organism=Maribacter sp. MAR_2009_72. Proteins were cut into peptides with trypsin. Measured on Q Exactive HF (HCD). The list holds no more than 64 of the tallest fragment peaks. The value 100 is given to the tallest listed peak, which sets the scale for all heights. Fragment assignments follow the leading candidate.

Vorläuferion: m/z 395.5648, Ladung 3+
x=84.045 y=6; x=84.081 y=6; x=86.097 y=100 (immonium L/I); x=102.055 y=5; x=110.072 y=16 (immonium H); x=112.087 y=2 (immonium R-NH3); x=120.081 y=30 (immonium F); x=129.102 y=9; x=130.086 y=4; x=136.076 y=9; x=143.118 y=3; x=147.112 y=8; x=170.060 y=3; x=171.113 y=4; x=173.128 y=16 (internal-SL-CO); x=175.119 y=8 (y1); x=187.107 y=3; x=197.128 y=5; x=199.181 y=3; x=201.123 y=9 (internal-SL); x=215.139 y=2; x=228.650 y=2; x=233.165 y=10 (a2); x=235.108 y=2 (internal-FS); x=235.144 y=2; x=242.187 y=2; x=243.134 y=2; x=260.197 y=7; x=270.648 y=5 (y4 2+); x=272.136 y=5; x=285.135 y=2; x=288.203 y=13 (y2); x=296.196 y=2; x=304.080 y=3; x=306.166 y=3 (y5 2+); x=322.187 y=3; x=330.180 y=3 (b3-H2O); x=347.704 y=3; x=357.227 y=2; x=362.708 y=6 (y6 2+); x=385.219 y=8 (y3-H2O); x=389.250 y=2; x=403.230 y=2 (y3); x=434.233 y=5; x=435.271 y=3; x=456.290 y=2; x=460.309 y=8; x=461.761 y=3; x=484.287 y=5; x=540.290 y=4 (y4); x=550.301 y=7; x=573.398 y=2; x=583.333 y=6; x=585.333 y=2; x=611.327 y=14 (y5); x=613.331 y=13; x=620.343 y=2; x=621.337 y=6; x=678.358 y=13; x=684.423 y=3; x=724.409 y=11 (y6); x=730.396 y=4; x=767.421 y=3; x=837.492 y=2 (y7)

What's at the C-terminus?
It is arginine (R).

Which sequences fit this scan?
LFSLIAHDLR
Assignment confidence: 90%
Next best: LFSIIAHDLR 5%
Another precursor seems to contribute: LGADLFR (2+, m/z 396.22): 171.113: b2, 322.187: y2, 435.271: y3, 550.301: y4, 621.337: y5, 678.358: y6